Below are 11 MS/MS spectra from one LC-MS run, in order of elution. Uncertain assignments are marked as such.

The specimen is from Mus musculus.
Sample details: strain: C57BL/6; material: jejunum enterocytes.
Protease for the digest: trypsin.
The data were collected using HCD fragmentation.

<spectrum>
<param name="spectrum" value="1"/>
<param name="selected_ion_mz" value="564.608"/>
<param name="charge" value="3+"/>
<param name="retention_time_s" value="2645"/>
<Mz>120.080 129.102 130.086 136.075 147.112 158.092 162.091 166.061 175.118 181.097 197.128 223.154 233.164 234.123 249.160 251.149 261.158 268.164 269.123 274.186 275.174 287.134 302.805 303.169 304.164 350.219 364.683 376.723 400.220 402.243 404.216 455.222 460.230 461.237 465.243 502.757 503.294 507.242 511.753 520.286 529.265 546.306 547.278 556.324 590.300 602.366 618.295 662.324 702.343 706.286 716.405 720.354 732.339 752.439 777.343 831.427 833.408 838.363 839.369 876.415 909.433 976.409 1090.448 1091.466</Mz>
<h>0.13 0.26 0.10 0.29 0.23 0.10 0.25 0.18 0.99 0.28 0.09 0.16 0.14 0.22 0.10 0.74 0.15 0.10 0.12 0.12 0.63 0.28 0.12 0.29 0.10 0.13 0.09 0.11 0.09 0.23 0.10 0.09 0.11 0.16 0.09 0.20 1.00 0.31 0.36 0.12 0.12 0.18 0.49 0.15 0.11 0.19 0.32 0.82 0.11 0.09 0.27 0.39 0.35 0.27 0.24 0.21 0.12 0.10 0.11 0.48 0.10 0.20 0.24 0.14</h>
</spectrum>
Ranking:
1. [Acetyl]-RFNSANEDNVTQVR, 70%
Peak annotations: 120.080 = immonium F; 158.092 = y1-NH3; 175.118 = y1; 274.186 = y2; 402.243 = y3; 460.230 = b3; 503.294 = y4; 590.300 = a5; 602.366 = y5; 618.295 = b5; 716.405 = y6; 732.339 = b6; 831.427 = y7; 976.409 = b8; 1090.448 = b9

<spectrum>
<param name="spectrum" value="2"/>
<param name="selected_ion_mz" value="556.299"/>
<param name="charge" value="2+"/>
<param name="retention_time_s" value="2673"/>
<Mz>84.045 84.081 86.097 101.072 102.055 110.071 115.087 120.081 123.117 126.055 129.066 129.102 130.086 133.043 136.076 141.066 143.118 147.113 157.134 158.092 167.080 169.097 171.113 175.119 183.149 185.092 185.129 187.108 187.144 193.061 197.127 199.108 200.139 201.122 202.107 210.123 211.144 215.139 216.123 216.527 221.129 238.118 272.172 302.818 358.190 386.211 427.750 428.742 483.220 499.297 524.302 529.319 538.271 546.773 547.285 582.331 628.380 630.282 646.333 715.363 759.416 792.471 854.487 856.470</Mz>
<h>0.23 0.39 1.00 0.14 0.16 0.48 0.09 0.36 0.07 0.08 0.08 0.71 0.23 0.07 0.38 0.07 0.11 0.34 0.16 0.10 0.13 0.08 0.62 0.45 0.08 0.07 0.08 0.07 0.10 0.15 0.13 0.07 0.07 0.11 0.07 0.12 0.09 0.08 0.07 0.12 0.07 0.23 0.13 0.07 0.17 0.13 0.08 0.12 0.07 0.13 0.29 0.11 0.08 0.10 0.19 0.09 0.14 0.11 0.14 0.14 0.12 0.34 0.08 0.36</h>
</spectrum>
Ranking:
1. [Delta:H(2)C(2)]-ASAPLPYGGPR, 85%
Peak annotations: 86.097 = immonium L/I; 136.076 = immonium Y; 158.092 = y1-NH3; 167.080 = b2-H2O; 175.119 = y1; 185.092 = b2; 238.118 = b3-H2O; 272.172 = y2; 386.211 = y4; 428.742 = y8 2+; 646.333 = y6; 759.416 = y7; 856.470 = y8

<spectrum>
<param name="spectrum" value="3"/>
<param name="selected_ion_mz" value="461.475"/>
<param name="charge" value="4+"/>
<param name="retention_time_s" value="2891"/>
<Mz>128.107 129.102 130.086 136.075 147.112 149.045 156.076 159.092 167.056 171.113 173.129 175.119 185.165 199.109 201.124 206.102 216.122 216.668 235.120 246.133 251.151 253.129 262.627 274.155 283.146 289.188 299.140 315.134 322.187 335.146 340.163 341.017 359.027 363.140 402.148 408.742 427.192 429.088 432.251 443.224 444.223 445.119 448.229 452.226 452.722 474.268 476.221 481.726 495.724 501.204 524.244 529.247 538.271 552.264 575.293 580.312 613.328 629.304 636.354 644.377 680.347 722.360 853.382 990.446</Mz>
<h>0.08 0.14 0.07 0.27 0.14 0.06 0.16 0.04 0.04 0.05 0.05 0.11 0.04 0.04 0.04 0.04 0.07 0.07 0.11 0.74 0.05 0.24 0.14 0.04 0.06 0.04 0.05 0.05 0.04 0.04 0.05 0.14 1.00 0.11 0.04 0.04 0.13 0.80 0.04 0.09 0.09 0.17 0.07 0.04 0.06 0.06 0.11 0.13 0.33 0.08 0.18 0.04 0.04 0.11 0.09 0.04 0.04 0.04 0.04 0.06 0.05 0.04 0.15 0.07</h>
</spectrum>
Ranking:
1. EGGHIVYDHLPTPSSPH, 90%
Peak annotations: 136.075 = immonium Y; 156.076 = y1; 235.120 = y2-H2O; 253.129 = y2; 262.627 = y5 2+; 340.163 = y3; 363.140 = b4-H2O; 427.192 = y4; 476.221 = b5-H2O; 495.724 = b9-H2O 2+; 524.244 = y5; 552.264 = b10-H2O 2+; 575.293 = b6-H2O; 853.382 = b8-H2O; 990.446 = b9-H2O

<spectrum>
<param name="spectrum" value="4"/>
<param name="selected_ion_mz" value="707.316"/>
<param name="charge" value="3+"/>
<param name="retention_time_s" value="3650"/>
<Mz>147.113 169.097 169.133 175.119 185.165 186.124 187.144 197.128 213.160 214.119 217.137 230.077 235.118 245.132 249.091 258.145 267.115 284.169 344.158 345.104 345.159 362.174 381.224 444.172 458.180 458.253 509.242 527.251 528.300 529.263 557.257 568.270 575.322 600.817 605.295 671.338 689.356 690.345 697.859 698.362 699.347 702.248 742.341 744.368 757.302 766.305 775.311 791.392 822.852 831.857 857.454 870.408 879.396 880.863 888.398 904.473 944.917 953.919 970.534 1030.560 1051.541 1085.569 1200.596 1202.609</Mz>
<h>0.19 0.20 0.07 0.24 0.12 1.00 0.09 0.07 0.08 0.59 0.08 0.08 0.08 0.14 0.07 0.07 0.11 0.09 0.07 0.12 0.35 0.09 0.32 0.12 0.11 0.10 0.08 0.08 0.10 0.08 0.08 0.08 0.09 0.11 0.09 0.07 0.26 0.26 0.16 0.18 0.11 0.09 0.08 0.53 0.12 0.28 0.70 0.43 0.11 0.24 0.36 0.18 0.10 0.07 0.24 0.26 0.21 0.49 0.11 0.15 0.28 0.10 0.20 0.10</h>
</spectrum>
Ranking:
1. NVMLLPVGSADDGAHSQNEK with a calcium ion in place of two protons (+37.947 Da); the site is not settled, 40%
Peak annotations: 147.113 = y1; 169.133 = int(PV-CO); 186.124 = a2; 197.128 = int(PV); 214.119 = b2; 217.137 = int(ML-CO); 245.132 = int(ML); 258.145 = y2-H2O; 345.159 = b3; 605.295 = y5; 742.341 = y6; 766.305 = y15-H2O 2+; 775.311 = y15 2+; 822.852 = y16-H2O 2+; 831.857 = y16 2+; 870.408 = y8; 879.396 = y17-H2O 2+; 888.398 = y17 2+; 944.917 = y18-H2O 2+; 953.919 = y18 2+

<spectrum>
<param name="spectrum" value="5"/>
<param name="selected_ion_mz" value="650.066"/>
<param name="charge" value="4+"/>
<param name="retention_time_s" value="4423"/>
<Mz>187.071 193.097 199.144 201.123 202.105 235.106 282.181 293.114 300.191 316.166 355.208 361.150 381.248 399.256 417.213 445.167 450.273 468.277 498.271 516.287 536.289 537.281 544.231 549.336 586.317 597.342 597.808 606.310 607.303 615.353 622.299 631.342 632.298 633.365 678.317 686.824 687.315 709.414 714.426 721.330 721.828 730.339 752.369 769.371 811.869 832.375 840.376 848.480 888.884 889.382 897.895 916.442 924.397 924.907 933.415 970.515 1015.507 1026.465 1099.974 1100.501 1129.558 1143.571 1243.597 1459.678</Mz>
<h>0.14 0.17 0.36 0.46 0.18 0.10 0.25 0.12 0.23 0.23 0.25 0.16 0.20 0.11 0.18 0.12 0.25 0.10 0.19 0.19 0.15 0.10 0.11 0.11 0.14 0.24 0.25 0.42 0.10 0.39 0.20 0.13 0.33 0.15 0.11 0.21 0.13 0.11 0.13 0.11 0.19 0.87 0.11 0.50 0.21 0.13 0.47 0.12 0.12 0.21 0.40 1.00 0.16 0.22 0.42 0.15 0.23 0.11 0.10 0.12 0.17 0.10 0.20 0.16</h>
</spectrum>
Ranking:
1. VVTVFSVADGYSENNVFYGH[Carbamidomethyl]HAK, 70%
2. VVTVFSVADGYSENNVFYGHH[Carbamidomethyl]AK, 5%
Peak annotations for the leading candidate: 187.071 = int(AD); 199.144 = b2; 201.123 = y2-NH3; 235.106 = int(FS); 282.181 = b3-H2O; 300.191 = b3; 355.208 = y3; 381.248 = b4-H2O; 399.256 = b4; 445.167 = int(SENN); 606.310 = y5; 615.353 = b6-H2O; 622.299 = y10 2+; 633.365 = b6; 678.317 = y11-NH3 2+; 686.824 = y11 2+; 714.426 = b7-H2O; 721.330 = y12-H2O 2+; 721.828 = y12-NH3 2+; 730.339 = y12 2+; 769.371 = y6; 811.869 = y13 2+; 840.376 = y14 2+; 888.884 = y15-H2O 2+; 889.382 = y15-NH3 2+; 897.895 = y15 2+; 916.442 = y7; 924.397 = y16-H2O 2+; 924.907 = y16-NH3 2+; 933.415 = y16 2+; 1015.507 = y8; 1026.465 = y18 2+; 1129.558 = y9; 1243.597 = y10; 1459.678 = y12

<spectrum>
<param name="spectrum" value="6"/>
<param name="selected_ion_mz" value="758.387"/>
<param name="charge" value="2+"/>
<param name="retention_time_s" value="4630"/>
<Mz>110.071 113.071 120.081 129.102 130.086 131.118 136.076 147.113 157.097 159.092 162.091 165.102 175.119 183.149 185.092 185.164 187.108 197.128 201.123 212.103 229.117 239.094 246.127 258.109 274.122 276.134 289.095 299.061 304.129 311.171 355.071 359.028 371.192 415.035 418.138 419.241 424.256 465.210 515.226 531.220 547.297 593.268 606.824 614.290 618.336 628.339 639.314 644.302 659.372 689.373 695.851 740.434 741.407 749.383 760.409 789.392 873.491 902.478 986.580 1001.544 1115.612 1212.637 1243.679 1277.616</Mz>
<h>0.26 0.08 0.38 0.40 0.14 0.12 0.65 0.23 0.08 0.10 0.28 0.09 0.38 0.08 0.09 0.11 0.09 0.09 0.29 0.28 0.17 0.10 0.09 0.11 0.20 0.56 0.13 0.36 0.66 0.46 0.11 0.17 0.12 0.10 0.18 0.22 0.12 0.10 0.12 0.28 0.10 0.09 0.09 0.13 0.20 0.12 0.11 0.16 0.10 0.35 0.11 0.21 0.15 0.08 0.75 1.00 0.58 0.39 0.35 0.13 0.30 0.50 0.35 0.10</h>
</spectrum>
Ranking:
1. [Delta:H(2)C(2)]-YNPNVLPVQC[Carbamidomethyl]TGK, 90%
Peak annotations: 129.102 = y1-H2O; 130.086 = y1-NH3; 136.076 = immonium Y; 147.113 = y1; 162.091 = a1; 187.108 = y2-NH3; 276.134 = a2; 304.129 = b2; 311.171 = int(PNV); 424.256 = int(PNVL); 465.210 = y4; 515.226 = b4; 593.268 = y5; 606.824 = y11 2+; 614.290 = b5; 749.383 = precursor-H2O 2+; 789.392 = y7; 902.478 = y8; 1001.544 = y9; 1212.637 = y11

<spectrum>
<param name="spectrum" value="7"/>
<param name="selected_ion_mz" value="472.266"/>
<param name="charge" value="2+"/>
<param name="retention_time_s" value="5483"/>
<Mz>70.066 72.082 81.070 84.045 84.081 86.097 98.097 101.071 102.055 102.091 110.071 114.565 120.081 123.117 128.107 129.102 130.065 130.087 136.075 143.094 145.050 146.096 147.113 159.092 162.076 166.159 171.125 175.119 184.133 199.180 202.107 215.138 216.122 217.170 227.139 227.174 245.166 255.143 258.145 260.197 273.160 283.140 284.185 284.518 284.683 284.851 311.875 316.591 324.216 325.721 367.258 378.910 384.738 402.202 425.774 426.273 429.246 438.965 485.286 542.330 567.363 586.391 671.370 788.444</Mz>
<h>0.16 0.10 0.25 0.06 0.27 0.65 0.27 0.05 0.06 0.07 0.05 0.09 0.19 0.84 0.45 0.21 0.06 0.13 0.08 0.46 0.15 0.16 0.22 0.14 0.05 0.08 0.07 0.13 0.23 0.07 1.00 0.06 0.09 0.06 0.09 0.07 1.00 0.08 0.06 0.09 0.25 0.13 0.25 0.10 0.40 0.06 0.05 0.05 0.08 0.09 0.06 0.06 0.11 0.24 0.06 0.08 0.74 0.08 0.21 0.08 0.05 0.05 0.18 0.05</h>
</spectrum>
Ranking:
1. [Delta:H(2)C(2)]-FVEIPGQK, 80%
Peak annotations: 70.066 = immonium P; 72.082 = immonium V; 84.045 = immonium E-H2O; 84.081 = immonium K-NH3; 86.097 = immonium L/I; 101.071 = immonium Q; 102.055 = immonium E; 120.081 = immonium F; 129.102 = y1-H2O; 130.087 = y1-NH3; 146.096 = a1; 147.113 = y1; 245.166 = a2; 258.145 = y2-NH3; 273.160 = b2; 283.140 = int(PGQ); 402.202 = b3; 429.246 = y4; 542.330 = y5; 671.370 = y6

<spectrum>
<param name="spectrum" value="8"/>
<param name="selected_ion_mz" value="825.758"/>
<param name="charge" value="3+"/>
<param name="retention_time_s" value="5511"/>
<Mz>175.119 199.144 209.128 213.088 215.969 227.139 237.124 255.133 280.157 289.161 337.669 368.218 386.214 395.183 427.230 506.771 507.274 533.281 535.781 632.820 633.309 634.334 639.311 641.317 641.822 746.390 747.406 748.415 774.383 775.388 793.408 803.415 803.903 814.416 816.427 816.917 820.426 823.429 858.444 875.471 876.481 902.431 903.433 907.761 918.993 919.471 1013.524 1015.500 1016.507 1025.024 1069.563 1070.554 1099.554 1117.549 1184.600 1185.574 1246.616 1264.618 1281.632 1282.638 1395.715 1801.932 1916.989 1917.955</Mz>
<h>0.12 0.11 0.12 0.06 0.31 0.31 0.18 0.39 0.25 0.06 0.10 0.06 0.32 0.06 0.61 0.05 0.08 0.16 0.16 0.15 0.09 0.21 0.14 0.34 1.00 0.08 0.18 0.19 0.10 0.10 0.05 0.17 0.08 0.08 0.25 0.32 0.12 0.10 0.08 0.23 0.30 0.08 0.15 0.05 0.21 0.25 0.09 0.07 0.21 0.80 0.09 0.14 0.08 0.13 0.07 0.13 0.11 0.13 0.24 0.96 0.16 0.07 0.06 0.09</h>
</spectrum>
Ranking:
1. [Acetyl]-RLDPDAIPSPIQVIEDDRNNR, 20%
2. [Acetyl]-RIDPDAIPSPIQVIEDDRNNR, 20%
Peak annotations for the leading candidate: 175.119 = y1; 280.157 = y4 2+; 289.161 = y2; 337.669 = y5 2+; 395.183 = y6 2+; 427.230 = b3; 639.311 = b5; 823.429 = b7; 1016.507 = y18-NH3 2+; 1025.024 = y18 2+; 1801.932 = b16

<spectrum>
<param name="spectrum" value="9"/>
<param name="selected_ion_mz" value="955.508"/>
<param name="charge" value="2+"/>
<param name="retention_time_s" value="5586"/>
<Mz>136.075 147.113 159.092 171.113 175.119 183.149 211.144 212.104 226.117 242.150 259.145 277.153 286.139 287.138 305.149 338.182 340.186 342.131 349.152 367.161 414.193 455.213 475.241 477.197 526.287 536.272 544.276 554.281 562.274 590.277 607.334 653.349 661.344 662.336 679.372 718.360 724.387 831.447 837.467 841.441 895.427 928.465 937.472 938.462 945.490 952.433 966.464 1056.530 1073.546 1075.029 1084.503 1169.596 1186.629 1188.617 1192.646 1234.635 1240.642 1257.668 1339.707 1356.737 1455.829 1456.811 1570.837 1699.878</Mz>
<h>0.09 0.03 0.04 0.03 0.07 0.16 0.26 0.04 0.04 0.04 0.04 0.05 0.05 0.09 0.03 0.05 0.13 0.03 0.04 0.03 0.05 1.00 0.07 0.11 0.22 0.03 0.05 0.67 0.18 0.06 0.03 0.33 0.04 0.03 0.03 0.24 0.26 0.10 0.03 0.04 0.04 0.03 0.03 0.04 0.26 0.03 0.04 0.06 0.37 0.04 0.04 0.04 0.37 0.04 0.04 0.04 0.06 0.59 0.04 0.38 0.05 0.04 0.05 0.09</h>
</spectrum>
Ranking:
1. [Delta:H(2)C(2)]-IAEDVVALQNLGVSHYR, 90%
Peak annotations: 136.075 = immonium Y; 171.113 = int(VA); 175.119 = y1; 183.149 = a2; 211.144 = b2; 242.150 = int(LQ); 338.182 = y2; 340.186 = b3; 455.213 = b4; 475.241 = y3; 526.287 = a5; 536.272 = b5-H2O; 554.281 = b5; 562.274 = y4; 653.349 = b6; 661.344 = y5; 718.360 = y6; 724.387 = b7; 831.447 = y7; 837.467 = b8; 841.441 = y15-H2O 2+; 928.465 = y8-NH3; 945.490 = y8; 1056.530 = y9-NH3; 1073.546 = y9; 1169.596 = y10-NH3; 1186.629 = y10; 1192.646 = b11; 1240.642 = y11-NH3; 1257.668 = y11; 1339.707 = y12-NH3; 1356.737 = y12; 1570.837 = y14; 1699.878 = y15

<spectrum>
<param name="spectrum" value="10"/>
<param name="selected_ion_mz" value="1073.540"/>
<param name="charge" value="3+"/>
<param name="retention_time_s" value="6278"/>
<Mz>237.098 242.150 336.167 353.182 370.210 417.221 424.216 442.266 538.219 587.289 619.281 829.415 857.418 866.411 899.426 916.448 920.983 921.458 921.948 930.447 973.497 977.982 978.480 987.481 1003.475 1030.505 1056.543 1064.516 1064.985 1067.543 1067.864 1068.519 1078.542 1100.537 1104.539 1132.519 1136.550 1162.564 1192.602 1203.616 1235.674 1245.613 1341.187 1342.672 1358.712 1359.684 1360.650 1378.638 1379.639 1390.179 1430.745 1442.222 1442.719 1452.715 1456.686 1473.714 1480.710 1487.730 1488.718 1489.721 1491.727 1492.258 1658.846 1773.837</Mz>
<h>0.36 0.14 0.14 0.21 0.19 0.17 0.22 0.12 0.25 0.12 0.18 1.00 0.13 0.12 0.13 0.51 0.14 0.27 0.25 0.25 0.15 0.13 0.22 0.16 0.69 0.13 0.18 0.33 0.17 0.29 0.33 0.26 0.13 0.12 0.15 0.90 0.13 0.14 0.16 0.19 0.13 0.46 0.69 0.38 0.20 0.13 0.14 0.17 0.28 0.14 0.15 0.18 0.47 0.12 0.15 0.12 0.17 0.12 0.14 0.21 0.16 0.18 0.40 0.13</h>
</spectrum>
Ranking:
1. QLQAYEVEYHVLQEELIESSPLSDNQR selected as M+1, 85%
Peak annotations: 242.150 = b2; 353.182 = b3-NH3; 370.210 = b3; 417.221 = y3; 424.216 = b4-NH3; 587.289 = b5-NH3; 619.281 = y5; 829.415 = y7; 857.418 = b14-NH3 2+; 899.426 = y8-NH3; 916.448 = y8; 930.447 = b15 2+; 977.982 = b16-H2O 2+; 978.480 = b16-NH3 2+; 1003.475 = y9; 1030.505 = y26 3+; 1132.519 = y10; 1245.613 = y11; 1358.712 = y12; 1360.650 = b11; 1487.730 = y13; 1488.718 = y25 2+

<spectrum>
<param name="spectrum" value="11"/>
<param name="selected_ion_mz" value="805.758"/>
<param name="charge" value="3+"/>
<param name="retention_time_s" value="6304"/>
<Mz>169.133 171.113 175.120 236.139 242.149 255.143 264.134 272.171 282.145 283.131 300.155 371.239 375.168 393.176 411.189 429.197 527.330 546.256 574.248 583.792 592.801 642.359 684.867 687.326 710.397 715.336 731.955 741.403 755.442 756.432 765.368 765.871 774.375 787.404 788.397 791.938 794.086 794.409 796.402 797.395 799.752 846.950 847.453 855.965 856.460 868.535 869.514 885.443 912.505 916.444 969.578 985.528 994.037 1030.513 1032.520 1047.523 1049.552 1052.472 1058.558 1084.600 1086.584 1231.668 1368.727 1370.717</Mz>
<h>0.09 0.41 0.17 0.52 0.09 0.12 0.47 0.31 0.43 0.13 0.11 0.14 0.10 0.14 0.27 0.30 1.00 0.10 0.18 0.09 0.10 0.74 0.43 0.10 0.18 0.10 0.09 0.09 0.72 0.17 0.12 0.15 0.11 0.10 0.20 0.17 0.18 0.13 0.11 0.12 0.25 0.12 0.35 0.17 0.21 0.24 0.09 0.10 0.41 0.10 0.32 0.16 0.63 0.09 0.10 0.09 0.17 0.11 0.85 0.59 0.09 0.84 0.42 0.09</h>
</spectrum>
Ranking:
1. [Acetyl]-EKEYLQTLHFDTLLDGVVPR, 75%
Peak annotations: 175.120 = y1; 242.149 = int(LQ); 255.143 = y2-NH3; 272.171 = y2; 282.145 = b2-H2O; 283.131 = b2-NH3; 300.155 = b2; 371.239 = y3; 411.189 = b3-H2O; 429.197 = b3; 527.330 = y5; 574.248 = b4-H2O; 583.792 = b9-H2O 2+; 592.801 = b9 2+; 642.359 = y6; 684.867 = y12 2+; 687.326 = b5-H2O; 715.336 = b11-NH3 2+; 741.403 = y13 2+; 755.442 = y7; 765.368 = b12-H2O 2+; 765.871 = b12-H2O 2+ isotope; 774.375 = b12 2+; 791.938 = y14 2+; 799.752 = precursor-H2O 3+; 846.950 = y15-H2O 2+; 847.453 = y15-NH3 2+; 855.965 = y15 2+; 856.460 = y15 2+ isotope; 868.535 = y8; 912.505 = y16 2+; 916.444 = b7-H2O; 969.578 = y9; 985.528 = y17-NH3 2+; 994.037 = y17 2+; 1030.513 = b8-NH3; 1047.523 = b8; 1049.552 = y18-H2O 2+; 1058.558 = y18 2+; 1084.600 = y10; 1231.668 = y11; 1368.727 = y12